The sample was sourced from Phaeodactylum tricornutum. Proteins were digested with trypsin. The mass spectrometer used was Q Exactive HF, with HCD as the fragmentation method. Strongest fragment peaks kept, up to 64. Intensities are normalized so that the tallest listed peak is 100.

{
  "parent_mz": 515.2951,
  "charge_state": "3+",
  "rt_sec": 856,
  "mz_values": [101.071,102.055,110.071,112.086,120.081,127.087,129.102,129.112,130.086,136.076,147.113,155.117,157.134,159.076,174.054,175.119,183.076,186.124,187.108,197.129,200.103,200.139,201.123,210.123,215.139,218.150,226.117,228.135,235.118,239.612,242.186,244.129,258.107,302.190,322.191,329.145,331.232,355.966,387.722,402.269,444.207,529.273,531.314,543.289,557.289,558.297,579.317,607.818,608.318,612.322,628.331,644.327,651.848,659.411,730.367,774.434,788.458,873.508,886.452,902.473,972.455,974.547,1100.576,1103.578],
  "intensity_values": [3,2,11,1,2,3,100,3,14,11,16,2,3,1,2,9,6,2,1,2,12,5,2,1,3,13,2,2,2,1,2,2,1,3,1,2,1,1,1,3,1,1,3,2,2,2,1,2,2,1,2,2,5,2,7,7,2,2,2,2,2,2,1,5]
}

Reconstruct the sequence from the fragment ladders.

The precursor at m/z 515.2951, charge 3+, has a neutral mass of 1542.863 Da.

Start at 19.018 (water plus a proton) and follow the y series from the C-terminus:
y1 147.113: +128.095 = K
y2 218.150: +71.037 = A
y3 331.232: +113.082 = L/I
y4 402.269: +71.037 = A
y5 531.314: +129.045 = E
y6 659.411: +128.097 = K
y7 774.434: +115.023 = D
y8 873.508: +99.074 = V
y9 974.547: +101.039 = T
y10 1103.578: +129.031 = E
End of the y ladder to MH+: 440.29 = a gap (residues unknown)

Combined: [gap 440.29]ETVDKEALAK. These steps give only the mass of each gap. I and L are not distinguished.

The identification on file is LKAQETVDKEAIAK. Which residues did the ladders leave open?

LKAQ accounts for the 440.29 gap (calc. 440.275).
Calculated mass 1542.862 Da; observed 1542.863 Da.

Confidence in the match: almost certain, 99%
Peaks accounted for: 101.07 (immonium Q), 102.06 (immonium E), 129.10 (y1-H2O), 130.09 (y1-NH3), 147.11 (y1), 200.14 (y2-H2O), 201.12 (y2-NH3), 218.15 (y2), 242.19 (b2), 329.15 (int AQE), 331.23 (y3), 387.72 (y7++), 402.27 (y4), 444.21 (int DKEA), 531.31 (y5), 543.29 (y10-H2O++), 607.82 (y11-NH3++), 608.32 (y11-NH3++ isotope), 651.85 (y12++), 659.41 (y6), 774.43 (y7), 873.51 (y8), 974.55 (y9), 1103.58 (y10)